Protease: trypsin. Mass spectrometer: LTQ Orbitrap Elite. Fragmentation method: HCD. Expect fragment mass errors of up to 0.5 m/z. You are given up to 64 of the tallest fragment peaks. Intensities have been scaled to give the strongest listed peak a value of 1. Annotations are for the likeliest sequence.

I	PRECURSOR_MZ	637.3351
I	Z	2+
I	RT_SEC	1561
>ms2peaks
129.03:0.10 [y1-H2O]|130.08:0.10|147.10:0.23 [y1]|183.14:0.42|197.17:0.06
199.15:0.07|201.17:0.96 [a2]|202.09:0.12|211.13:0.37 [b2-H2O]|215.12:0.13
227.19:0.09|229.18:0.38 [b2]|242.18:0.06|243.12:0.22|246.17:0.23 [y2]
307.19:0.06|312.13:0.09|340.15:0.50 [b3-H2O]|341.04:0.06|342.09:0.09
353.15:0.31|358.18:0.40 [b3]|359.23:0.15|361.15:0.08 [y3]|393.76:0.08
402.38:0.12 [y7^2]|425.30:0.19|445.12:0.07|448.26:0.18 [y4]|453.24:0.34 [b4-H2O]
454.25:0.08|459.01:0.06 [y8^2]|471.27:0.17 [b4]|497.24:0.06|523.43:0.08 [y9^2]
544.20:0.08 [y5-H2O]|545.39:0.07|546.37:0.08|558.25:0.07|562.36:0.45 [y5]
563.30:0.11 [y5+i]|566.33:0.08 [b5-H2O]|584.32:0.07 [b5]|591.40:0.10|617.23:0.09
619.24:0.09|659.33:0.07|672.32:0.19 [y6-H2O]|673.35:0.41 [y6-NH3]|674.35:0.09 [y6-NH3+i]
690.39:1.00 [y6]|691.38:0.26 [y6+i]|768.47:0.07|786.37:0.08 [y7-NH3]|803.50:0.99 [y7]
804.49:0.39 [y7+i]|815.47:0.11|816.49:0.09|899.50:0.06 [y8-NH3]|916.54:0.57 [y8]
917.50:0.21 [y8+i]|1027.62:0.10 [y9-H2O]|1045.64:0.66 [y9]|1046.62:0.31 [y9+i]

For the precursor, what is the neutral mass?
The expression (m/z − 1.00728) × 2 evaluates to 1272.656 Da.

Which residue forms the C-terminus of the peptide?
Lysine, symbol K.

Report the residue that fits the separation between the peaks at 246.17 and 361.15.
Measured gap 114.98 versus residue mass 115.03: a match to aspartate (D).

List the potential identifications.
- EVELLQNSDVK (99%)

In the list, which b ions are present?
b2, b3, b4 and b5.

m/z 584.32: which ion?
m/z: 584.32 | Ion: b5 | Description: the first 5 residues (EVELL), charge 1+

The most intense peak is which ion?
m/z 690.39 corresponds to y6, i.e. the last 6 residues (QNSDVK), charge 1+.

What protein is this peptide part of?
Biotin and thiamin synthesis associated (Ccel_3104, B8I070, Ruminiclostridium cellulolyticum), residues 441 to 451.